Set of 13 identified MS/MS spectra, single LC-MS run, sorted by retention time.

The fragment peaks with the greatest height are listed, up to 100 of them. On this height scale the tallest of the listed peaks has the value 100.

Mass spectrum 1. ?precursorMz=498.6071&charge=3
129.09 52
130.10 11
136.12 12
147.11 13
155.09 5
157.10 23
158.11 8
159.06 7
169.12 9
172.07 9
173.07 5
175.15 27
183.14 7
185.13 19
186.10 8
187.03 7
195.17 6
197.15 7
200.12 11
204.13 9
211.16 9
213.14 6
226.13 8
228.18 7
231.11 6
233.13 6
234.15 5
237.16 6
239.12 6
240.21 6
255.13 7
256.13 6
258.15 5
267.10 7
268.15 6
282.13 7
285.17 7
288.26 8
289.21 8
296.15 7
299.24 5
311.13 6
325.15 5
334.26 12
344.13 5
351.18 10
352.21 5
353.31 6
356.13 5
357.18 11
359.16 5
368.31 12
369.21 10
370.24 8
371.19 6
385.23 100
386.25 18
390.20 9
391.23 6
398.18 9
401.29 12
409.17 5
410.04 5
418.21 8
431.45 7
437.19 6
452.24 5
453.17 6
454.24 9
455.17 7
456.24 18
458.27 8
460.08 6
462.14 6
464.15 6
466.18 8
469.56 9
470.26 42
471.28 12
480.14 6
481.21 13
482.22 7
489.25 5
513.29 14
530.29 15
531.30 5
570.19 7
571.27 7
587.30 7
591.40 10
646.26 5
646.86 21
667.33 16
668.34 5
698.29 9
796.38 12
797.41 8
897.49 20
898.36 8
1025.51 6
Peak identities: 157.10 a2 or y1-H2O, 175.15 y1, 185.13 b2, 285.17 a3, 288.26 y2, 296.15 b3-NH3, 299.24 b6(2+), 334.26 y5(2+), 401.29 y3, 452.24 b5-NH3, 513.29 y8(2+) or y4-NH3, 530.29 y4, 531.30 y4+i, 591.40 y10(2+), 667.33 y5, 668.34 y5+i, 698.29 b7, 796.38 y6, 797.41 y6+i, 897.49 y7, 898.36 y7+i, 1025.51 y8
Top hit: SPQGVKTEHEILR
Posterior probability: 99%
Molecular formula: C64H108N20O21
Theoretical neutral mass: 1492.7998 Da
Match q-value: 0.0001
Residues whose order the peaks leave open: S1-P2, G4-V5

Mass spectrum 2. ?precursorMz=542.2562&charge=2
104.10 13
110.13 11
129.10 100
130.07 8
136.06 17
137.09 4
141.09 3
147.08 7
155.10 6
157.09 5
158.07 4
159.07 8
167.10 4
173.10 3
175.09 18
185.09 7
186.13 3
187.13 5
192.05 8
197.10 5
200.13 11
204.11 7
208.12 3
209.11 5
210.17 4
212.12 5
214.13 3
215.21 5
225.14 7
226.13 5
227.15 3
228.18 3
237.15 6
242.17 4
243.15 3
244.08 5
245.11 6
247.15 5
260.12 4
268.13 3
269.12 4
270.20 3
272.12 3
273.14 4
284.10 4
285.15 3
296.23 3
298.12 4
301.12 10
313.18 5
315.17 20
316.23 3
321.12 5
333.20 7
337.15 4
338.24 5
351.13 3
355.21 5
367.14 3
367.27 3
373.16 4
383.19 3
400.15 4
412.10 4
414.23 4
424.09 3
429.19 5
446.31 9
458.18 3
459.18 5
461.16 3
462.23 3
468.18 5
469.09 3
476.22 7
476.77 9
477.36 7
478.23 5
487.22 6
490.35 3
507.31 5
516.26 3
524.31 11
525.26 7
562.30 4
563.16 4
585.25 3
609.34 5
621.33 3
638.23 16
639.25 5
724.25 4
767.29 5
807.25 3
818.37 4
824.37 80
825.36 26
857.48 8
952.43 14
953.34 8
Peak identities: 136.06 imm. Y, 157.09 y1-H2O, 159.07 imm. W, 175.09 y1, 242.17 b2-H2O, 260.12 b2, 321.12 y2-NH3, 338.24 y2, 429.19 b4-NH3, 446.31 b4 or b7-H2O(2+), 476.77 y7(2+), 524.31 y3, 638.23 y4, 639.25 y4+i, 767.29 y5, 824.37 y6, 825.36 y6+i, 952.43 y7, 953.34 y7+i
Top hit: MKGENWYR
Posterior probability: 99%
Molecular formula: C48H70N14O13S
Theoretical neutral mass: 1082.4967 Da
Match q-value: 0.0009
Residues whose order the peaks leave open: none

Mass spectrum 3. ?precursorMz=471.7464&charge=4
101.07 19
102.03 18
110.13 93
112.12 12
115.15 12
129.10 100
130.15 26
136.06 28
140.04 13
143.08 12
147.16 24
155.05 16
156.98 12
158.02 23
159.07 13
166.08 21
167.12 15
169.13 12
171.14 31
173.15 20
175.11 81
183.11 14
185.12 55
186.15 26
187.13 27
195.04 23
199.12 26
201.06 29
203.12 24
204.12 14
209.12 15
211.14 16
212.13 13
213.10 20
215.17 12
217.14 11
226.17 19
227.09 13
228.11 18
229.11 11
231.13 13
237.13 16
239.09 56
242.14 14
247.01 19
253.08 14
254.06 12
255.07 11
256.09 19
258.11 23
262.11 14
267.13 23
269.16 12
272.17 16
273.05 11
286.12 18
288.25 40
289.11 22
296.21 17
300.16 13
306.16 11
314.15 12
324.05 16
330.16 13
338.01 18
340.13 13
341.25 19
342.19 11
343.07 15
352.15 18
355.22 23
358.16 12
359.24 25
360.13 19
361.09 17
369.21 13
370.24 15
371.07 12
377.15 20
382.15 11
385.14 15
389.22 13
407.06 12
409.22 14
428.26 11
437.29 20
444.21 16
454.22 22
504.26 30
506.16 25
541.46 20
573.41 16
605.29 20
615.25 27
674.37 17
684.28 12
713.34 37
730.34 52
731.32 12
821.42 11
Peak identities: 110.13 imm. H, 171.14 a2, 175.11 y1, 199.12 b2, 272.17 a3, 288.25 y2, 300.16 b3, 437.29 b4, 504.26 y4, 541.46 b10(2+), 674.37 y6
Top hit: VVTHEAVGKC[+57.0215]EAVSEIR
Posterior probability: 95%
Molecular formula: C79H134N24O27S
Theoretical neutral mass: 1882.9571 Da
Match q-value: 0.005
Residues whose order the peaks leave open: E5-C10, A12-V13, S14-E15

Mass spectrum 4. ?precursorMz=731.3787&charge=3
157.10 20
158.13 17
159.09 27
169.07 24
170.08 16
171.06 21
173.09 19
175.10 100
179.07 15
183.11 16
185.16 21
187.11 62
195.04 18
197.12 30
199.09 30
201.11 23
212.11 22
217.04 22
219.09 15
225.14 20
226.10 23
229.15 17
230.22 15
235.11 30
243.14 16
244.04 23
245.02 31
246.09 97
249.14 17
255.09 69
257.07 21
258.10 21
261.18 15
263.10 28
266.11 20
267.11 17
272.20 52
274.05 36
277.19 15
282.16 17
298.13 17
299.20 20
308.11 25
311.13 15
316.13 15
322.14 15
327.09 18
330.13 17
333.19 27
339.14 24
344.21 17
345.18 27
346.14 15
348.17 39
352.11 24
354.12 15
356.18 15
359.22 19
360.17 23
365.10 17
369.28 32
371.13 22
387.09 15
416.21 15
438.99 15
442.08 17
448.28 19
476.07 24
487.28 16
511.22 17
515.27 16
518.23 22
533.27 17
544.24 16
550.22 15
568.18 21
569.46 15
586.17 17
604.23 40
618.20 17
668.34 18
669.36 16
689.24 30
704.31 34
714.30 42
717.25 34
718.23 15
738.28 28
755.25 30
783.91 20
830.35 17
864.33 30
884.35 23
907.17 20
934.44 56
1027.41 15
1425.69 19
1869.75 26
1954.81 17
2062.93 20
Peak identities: 157.10 y1-H2O, 175.10 y1, 311.13 a3, 316.13 y3-NH3, 322.14 b3-NH3, 333.19 y3, 339.14 b3, 359.22 b7(2+), 416.21 b8(2+), 476.07 b4, 515.27 b10(2+) or b5-H2O, 518.23 y9(2+), 533.27 b5, 544.24 b11(2+), 586.17 b6-H2O, 604.23 b6, 717.25 b7, 718.23 b7+i, 738.28 y6 or y14(2+), 830.35 b8, 934.44 y8
Top hit: SNHHGALIQAGATPVYLEASR
Posterior probability: 99%
Molecular formula: C95H150N30O30
Theoretical neutral mass: 2191.1134 Da
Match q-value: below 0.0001
Residues whose order the peaks leave open: S1-H3, Q9-G11, P14-E18, A19-S20

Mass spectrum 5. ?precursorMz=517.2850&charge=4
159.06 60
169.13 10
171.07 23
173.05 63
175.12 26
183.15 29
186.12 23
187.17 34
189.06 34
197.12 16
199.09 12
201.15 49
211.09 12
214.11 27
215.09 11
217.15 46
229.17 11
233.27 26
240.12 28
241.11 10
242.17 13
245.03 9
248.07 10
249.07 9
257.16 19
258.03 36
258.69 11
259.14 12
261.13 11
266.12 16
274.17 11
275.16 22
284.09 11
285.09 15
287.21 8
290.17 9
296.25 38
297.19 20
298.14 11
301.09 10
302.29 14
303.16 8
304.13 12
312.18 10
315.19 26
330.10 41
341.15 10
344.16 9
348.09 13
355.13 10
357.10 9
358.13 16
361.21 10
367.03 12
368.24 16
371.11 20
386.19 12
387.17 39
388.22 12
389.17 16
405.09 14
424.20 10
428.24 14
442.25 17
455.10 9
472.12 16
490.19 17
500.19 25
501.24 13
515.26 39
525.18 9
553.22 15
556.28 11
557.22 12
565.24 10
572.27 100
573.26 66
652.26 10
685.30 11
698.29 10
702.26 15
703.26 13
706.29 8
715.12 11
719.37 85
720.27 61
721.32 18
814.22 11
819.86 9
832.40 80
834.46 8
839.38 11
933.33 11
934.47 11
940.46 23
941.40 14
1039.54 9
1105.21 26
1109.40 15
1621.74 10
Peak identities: 159.06 imm. W, 171.07 b2, 257.16 y2-H2O, 275.16 y2, 428.24 b4, 556.28 y4-H2O, 702.26 y5, 706.29 y11(2+), 819.86 y13(2+), 839.38 y6, 940.46 y7, 941.40 y7+i, 1039.54 y8
Top hit: VAEKIDGQWVTHQWLKK
Posterior probability: 90%
Molecular formula: C96H148N26O25
Theoretical neutral mass: 2065.1109 Da
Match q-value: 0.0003
Residues whose order the peaks leave open: V1-A2, E3-K4, I5-D6, G7-W9, Q13-L15

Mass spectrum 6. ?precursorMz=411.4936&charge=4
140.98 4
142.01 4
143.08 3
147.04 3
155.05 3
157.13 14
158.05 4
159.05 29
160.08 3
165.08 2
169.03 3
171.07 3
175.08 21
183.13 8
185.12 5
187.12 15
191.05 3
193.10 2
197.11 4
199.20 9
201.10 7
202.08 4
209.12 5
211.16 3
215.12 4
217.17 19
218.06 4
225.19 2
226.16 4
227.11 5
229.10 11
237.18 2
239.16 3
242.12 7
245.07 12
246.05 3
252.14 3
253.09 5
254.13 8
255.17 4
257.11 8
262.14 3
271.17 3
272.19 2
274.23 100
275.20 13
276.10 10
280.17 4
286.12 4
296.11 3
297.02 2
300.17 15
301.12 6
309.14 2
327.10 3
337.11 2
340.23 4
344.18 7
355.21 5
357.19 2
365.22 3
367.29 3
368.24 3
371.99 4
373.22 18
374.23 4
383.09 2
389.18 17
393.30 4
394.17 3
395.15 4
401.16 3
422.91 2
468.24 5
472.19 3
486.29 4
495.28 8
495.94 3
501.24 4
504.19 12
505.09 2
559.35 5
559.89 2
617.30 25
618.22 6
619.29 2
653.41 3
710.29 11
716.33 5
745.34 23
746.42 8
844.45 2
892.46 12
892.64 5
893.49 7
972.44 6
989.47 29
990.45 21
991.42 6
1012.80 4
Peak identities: 157.13 y1-H2O, 175.08 y1, 201.10 a2, 229.10 b2, 274.23 y2, 300.17 b3, 373.22 y6(2+) or y9(3+), 389.18 y3, 495.28 y8(2+), 504.19 y4, 505.09 y4+i, 617.30 y5, 618.22 y5+i, 745.34 y6, 746.42 y6+i, 892.46 y7, 989.47 y8, 990.45 y8+i
Top hit: IDAIIKPFKLDDVR
Posterior probability: 99%
Molecular formula: C76H127N19O21
Theoretical neutral mass: 1641.9454 Da
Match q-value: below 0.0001
Residues whose order the peaks leave open: I1-D2, I4-K6

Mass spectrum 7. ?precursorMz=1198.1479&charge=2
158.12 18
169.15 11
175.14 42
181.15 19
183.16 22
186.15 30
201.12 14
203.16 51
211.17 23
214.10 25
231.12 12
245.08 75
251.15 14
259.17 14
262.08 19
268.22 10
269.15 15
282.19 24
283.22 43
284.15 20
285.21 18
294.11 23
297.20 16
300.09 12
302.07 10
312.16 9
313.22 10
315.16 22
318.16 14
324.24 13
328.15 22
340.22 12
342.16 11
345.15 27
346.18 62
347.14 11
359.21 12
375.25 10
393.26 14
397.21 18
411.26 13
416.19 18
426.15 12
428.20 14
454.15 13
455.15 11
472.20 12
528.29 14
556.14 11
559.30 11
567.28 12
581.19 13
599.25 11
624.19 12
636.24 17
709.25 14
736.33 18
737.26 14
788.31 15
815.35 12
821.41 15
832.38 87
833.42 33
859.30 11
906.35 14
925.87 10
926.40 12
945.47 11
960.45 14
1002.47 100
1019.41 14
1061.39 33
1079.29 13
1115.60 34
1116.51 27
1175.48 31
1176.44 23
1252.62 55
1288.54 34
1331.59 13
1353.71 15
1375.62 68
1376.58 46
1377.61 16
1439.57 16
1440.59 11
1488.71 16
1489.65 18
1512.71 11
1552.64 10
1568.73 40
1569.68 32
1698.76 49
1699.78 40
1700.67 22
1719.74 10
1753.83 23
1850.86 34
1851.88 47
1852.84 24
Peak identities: 175.14 y1, 203.16 a2, 231.12 b2, 345.15 b4, 375.25 y3, 416.19 a5, 426.15 b5-H2O, 472.20 y4-NH3, 624.19 b7-H2O, 636.24 y5, 815.35 y7-NH3, 832.38 y7, 833.42 y7+i, 945.47 y8, 1002.47 y9, 1061.39 b22(2+), 1115.60 y10, 1116.51 y10+i, 1252.62 y11, 1353.71 y12, 1375.62 b15-H2O, 1376.58 b15-H2O+i, 1568.73 y15, 1569.68 y15+i, 1753.83 y17, 1850.86 y18, 1851.88 y18+i
Top hit: MVGGVTPGKGGTTHLGLPVFNTVR
Posterior probability: 99%
Molecular formula: C106H175N31O30S
Theoretical neutral mass: 2394.2842 Da
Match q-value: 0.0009
Residues whose order the peaks leave open: M1-V2, V5-T6, G8-K9, G10-T12, P18-V19, F20-N21

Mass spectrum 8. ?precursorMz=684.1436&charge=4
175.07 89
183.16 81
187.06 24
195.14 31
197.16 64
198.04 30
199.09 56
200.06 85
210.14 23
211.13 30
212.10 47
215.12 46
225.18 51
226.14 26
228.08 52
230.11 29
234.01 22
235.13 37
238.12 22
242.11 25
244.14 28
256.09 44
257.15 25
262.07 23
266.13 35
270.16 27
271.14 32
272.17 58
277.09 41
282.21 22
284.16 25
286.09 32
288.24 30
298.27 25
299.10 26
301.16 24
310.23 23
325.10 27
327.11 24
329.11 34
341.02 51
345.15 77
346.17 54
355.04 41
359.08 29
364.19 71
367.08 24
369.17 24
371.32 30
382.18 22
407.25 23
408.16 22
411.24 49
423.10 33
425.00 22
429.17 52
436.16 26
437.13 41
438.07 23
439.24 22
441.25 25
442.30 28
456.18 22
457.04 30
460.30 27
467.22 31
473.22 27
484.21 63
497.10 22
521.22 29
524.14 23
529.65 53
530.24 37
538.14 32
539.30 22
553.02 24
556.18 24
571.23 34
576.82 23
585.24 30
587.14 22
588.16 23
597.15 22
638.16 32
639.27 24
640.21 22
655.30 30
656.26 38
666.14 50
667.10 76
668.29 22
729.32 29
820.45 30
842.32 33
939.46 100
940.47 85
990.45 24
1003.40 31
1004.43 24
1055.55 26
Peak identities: 175.07 y1, 242.11 b2, 301.16 a3, 329.11 b3, 369.17 b4-NH3 or y3-H2O, 484.21 y4, 820.45 y7
Top hit: LKSGVTQAQVAQVLQQAYAHKPLVR
Posterior probability: 90%
Molecular formula: C122H205N37O34
Theoretical neutral mass: 2732.5450 Da
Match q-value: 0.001
Residues whose order the peaks leave open: L1-K2, G4-Y18, A19-K21, P22-V24

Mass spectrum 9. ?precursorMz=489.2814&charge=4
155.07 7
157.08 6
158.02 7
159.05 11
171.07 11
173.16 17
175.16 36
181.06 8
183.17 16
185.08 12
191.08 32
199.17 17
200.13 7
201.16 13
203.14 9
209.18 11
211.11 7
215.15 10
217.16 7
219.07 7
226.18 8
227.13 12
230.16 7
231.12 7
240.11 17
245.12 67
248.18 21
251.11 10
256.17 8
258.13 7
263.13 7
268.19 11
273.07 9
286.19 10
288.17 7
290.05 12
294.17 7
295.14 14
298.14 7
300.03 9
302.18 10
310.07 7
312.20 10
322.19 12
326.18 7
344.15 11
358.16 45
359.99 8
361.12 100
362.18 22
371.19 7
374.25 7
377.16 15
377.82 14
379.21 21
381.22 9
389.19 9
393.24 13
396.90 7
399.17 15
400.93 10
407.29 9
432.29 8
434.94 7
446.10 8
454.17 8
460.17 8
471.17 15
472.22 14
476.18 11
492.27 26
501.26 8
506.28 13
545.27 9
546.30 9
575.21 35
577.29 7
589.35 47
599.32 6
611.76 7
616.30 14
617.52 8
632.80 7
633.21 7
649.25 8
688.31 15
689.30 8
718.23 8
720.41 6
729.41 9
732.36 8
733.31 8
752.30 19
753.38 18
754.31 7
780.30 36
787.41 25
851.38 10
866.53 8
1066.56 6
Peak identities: 173.16 a2, 201.16 b2, 230.16 y2-H2O, 248.18 y2, 302.18 b3, 344.15 y3-NH3, 361.12 y3, 362.18 y3+i, 432.29 y4, 545.27 y5, 599.32 y6-NH3, 616.30 y6, 632.80 y12(2+), 787.41 b7, 866.53 y8, 1066.56 y10
Top hit: ISTEKMPTSLIHALALTK
Posterior probability: 99%
Molecular formula: C87H152N22O26S
Theoretical neutral mass: 1953.0969 Da
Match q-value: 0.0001
Residues whose order the peaks leave open: I1-S2, E4-M6, S9-L10, I11-H12, T17-K18

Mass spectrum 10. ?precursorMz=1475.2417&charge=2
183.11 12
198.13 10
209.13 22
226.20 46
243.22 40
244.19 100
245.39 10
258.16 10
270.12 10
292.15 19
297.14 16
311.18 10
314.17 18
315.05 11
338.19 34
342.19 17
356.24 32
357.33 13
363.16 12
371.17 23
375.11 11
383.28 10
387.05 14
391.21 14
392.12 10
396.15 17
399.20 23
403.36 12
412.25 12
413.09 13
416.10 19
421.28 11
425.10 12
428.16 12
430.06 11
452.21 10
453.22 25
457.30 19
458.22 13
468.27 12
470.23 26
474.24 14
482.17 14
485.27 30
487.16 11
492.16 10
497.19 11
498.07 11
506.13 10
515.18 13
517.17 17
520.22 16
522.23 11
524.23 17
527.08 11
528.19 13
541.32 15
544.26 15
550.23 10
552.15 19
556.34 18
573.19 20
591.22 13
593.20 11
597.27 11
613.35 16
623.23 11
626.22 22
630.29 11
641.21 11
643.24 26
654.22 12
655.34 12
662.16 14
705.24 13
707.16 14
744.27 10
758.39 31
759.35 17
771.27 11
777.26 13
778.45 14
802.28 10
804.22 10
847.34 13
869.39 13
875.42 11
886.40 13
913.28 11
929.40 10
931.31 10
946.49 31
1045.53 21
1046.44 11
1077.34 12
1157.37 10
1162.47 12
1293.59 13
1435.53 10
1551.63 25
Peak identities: 226.20 y2-H2O, 243.22 b2, 244.19 y2, 338.19 b3-H2O, 356.24 b3, 457.30 y4, 468.27 b4-NH3, 485.27 b4, 556.34 b5, 613.35 b6, 758.39 y6, 869.39 y7-NH3, 875.42 b8, 886.40 y7, 929.40 b9-NH3, 946.49 b9, 1045.53 b10, 1046.44 b10+i, 1162.47 y9
Top hit: NKIEAGYVAVGQNAVGTDLYQWDNVPK
Posterior probability: 99%
Molecular formula: C132H201N35O42
Theoretical neutral mass: 2948.4668 Da
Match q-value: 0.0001
Residues whose order the peaks leave open: N1-K2, Y7-V8, G11-D18, L19-Y20, W22-D23, N24-V25, P26-K27

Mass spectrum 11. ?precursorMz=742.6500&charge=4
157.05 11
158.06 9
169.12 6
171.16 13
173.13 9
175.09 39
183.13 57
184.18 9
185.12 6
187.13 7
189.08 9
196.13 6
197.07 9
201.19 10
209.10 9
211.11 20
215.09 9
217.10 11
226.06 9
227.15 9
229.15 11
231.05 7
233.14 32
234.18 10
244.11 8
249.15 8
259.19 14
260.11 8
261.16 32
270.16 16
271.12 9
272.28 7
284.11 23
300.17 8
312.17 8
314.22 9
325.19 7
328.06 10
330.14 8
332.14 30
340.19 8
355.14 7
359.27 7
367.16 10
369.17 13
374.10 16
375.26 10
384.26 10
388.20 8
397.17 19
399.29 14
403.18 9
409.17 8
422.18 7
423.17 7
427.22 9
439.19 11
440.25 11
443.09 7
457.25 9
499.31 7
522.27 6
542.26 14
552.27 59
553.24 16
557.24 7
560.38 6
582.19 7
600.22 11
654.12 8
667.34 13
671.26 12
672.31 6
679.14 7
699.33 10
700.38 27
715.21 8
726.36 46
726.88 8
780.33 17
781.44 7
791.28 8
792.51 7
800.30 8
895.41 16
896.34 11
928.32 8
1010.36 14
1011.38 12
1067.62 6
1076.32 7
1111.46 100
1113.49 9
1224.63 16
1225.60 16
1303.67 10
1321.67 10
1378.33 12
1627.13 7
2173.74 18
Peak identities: 229.15 y2-NH3, 359.27 y3, 367.16 b3-NH3, 384.26 b3, 499.31 b4, 522.27 y4, 582.19 b5-H2O, 600.22 b5, 671.26 b6, 672.31 b6+i, 800.30 b7, 928.32 b8, 1111.46 b21(2+), 1303.67 b11
Top hit: NRIDTAEQFIDKVASSSSITGKPYIVK
Posterior probability: 99%
Molecular formula: C131H215N35O43
Theoretical neutral mass: 2966.5713 Da
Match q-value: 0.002
Residues whose order the peaks leave open: N1-I3, F9-D11, K12-G21, K22-P23, I25-K27

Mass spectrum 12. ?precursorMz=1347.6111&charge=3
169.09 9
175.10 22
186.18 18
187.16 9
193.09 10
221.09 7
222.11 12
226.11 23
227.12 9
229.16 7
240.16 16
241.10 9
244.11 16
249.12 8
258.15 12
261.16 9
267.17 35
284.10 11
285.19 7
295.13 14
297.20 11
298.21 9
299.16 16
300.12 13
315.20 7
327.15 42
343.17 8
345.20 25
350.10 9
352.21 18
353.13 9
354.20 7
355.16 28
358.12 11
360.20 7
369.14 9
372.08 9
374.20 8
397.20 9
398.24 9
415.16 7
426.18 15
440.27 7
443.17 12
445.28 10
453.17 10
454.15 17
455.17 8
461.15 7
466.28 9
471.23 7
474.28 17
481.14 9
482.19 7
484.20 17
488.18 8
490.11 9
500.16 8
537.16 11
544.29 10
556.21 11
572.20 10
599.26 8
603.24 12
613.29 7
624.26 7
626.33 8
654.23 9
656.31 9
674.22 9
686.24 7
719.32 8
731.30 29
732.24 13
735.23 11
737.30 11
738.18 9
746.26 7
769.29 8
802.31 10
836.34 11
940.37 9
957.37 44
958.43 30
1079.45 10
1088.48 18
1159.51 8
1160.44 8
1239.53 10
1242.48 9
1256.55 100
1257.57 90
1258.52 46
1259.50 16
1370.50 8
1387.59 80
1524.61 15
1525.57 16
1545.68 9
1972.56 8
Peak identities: 175.10 y1, 267.17 a2, 295.13 b2, 327.15 y3-H2O, 345.20 y3, 352.21 b3, 369.14 b6(2+), 453.17 a4, 474.28 y4, 481.14 b4, 603.24 y5, 656.31 y6-H2O, 674.22 y6, 719.32 b6-H2O, 731.30 y7, 732.24 y7+i, 737.30 b6, 940.37 y9-NH3, 957.37 y9, 958.43 y9+i, 1079.45 b9 or y19(2+), 1088.48 y10, 1159.51 y11, 1239.53 y12-NH3, 1242.48 b10, 1256.55 y12, 1257.57 y12+i, 1370.50 y13-NH3, 1387.59 y13, 1524.61 y14, 1525.57 y14+i
Top hit: MYGEKQENVYYYITTLNENYHMPAMPEGAEEGIR
Posterior probability: 99%
Molecular formula: C178H262N44O58S3
Theoretical neutral mass: 4039.8067 Da
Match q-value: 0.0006
Residues whose order the peaks leave open: M1-Y2, K5-Q6, E7-Y10, Y11-Y20, P26-E27, G32-I33

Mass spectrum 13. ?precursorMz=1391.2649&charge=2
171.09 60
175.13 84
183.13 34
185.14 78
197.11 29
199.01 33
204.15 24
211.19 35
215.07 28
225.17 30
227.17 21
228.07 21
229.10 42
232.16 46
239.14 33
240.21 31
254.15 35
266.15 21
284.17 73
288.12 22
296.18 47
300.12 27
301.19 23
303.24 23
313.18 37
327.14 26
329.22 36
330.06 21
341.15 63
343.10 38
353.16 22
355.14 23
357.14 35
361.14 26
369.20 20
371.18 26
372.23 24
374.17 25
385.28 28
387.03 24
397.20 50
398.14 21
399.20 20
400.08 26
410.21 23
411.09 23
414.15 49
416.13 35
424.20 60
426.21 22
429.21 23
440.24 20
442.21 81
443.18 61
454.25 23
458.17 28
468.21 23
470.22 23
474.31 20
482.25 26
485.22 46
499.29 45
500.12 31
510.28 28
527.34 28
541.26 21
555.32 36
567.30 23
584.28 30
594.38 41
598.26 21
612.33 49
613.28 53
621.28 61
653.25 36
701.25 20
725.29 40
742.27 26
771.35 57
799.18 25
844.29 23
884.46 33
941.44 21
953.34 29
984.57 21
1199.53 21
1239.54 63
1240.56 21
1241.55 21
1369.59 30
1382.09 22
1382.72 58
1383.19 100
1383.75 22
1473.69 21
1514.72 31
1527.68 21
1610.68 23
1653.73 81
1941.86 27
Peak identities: 171.09 b2, 175.13 y1, 215.07 y2-NH3, 232.16 y2, 266.15 b3-H2O, 284.17 b3, 361.14 y3, 385.28 b4, 424.20 b5-H2O, 442.21 b5, 527.34 a6, 555.32 b6, 594.38 b7-H2O, 612.33 b7, 725.29 b8, 1382.09 parent-H2O(2+), 1383.19 parent-NH3(2+)
Top hit: AVITGLGIVSSIGNNQQEVLASLREGR
Posterior probability: 90%
Molecular formula: C118H205N37O40
Theoretical neutral mass: 2780.5145 Da
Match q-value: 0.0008
Residues whose order the peaks leave open: A1-V2, V9-R24

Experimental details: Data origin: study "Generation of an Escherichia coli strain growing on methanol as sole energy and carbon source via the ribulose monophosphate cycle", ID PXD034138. Sampled organism(s): Escherichia coli. The study compares the proteome of an ancestral methanol-dependent Escherichia coli strain (BW25113 ΔfrmA ΔtpiA expressing mdh, hps and phi) grown on methanol plus pyruvate with that of an evolved synthetic methylotroph grown on methanol alone. Five biological replicate cultures per strain were harvested at mid-exponential phase and analysed by label-free proteomics. Recorded for this sample: material: cells. Cleaved with trypsin. Acquisition was done on Orbitrap Fusion Lumos. Fragment tolerance: 0.5 m/z.